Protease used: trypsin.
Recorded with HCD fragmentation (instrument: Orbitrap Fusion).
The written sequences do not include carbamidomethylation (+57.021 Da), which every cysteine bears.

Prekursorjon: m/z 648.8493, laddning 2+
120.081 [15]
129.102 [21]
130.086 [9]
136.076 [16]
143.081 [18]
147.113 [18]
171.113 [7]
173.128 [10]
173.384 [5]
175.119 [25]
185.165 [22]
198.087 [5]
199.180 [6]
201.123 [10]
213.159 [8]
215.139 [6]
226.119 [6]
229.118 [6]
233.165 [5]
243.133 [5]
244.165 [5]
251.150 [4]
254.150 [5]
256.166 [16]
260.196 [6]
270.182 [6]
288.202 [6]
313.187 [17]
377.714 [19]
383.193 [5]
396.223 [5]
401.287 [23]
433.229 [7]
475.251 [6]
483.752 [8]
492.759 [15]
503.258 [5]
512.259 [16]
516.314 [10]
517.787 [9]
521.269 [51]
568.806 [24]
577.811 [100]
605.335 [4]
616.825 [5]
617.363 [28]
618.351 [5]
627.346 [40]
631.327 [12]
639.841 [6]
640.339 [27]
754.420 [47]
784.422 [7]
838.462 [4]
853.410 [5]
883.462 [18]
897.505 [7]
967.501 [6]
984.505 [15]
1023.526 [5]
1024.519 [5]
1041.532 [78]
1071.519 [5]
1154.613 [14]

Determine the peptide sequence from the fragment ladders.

The precursor, m/z 648.8493 with charge state 2+, has neutral mass 1295.684 Da.

The y series goes from the C-terminus, and its starting value is water plus a proton (19.018):
y1 175.119: +156.101 = R
y2 288.202: +113.083 = L/I
y3 401.287: +113.085 = L/I
y4 516.314: +115.027 = D
y5 617.363: +101.049 = T
y6 754.420: +137.057 = H
y7 883.462: +129.042 = E
y8 984.505: +101.043 = T
y9 1041.532: +57.027 = G
y10 1154.613: +113.081 = L/I
Going from the last y ion to the whole peptide (MH+): 142.08 = possibly A + A

Series: b; read from: N-terminus; start: a proton (1.007):
b(n) 143.081: +142.074 = possibly A + A
b(n) 256.166: +113.085 = L/I
b(n) 313.187: +57.021 = G

Combined: [142.074 Da]LGTEHTDLLR. These steps give only the mass of each gap. Read L as L or I.

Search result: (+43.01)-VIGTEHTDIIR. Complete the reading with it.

The gap of 142.074 is (+43.01)-V, calculated 142.074.
Peptide mass: 1295.683 Da (calculated).

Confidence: 0.85
Fragment ions: 577.811: y10^2, 1041.532: y9, 521.269: y9^2, 754.420: y6, 617.363: y5, 640.339: parent-NH3^2, 175.119: y1, 568.806: y10-H2O^2, 401.287: y3, 377.714: y6^2, 143.081: b1, 883.462: y7, 313.187: b3, 256.166: b2, 512.259: y9-H2O^2, 492.759: y8^2, 984.505: y8, 1154.613: y10, 201.123: int(DI-CO), 516.314: y4, 483.752: y8-H2O^2, 433.229: y7-H2O^2, 171.113: int(IG), 288.202: y2, 639.841: parent-H2O^2, 229.118: int(DI), 1023.526: y9-H2O, 396.223: b4-H2O